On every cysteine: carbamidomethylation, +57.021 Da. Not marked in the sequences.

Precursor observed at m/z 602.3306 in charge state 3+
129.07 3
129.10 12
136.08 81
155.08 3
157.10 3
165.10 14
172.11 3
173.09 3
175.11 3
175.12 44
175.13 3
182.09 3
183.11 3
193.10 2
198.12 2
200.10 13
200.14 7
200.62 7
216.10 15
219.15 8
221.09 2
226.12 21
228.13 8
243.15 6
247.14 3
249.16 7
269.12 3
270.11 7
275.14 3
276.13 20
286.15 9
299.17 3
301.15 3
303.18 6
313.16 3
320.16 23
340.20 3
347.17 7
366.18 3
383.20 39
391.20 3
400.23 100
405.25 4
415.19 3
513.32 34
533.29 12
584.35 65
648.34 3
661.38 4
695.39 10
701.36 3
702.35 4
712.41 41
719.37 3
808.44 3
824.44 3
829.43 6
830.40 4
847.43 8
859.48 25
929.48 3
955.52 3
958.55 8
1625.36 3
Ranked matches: {"VGYINTAQVFQALPQR": 0.99}
Modified residues: none | Elemental formula: C82H129N23O23 | Calculated monoisotopic mass: 1803.9632 Da | Matched intensity: 88% | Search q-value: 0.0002 | Protein: Chaperone protein skp (DYL72_03955, A0A191W5R4) | Residues: 30-45 | Observed mass: 1803.970 Da | Order taken from the database: V1-G2, I4-T6
Fragment annotation: 175.12 y1; 303.18 y2; 400.23 y3; 200.62 y3++; 513.32 y4; 584.35 y5; 712.41 y6; 859.48 y7; 958.55 y8; 157.10 b2; 320.16 b3; 648.34 b6; 719.37 b7; 847.43 b8; 286.15 y2-NH3; 383.20 y3-NH3; 695.39 y6-NH3; 701.36 b7-H2O; 702.35 b7-NH3; 829.43 b8-H2O; 830.40 b8-NH3; 929.48 b9-NH3; 129.10 a2; 155.08 int. TA-H2O; 172.11 int. AQ-CO; 173.09 int. TA; 193.10 int. GY-CO; 198.12 int. PQ-CO; 200.10 int. AQ; 200.14 int. IN-CO; 216.10 int. NT; 219.15 int. VF-CO; 221.09 int. GY; 226.12 int. PQ; 228.13 int. IN; 247.14 int. VF; 276.13 int. FQ; 299.17 int. AQV; 301.15 int. TAQ; 347.17 int. FQA; 391.20 int. YIN; 415.19 int. NTAQ; 136.08 imm. Y

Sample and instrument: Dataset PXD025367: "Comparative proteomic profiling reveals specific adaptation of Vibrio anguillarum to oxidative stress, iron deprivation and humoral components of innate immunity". The sample originates from Vibrio anguillarum. The peptides come from proteins digested with trypsin. MS2 spectra: HCD, acquired on Q Exactive.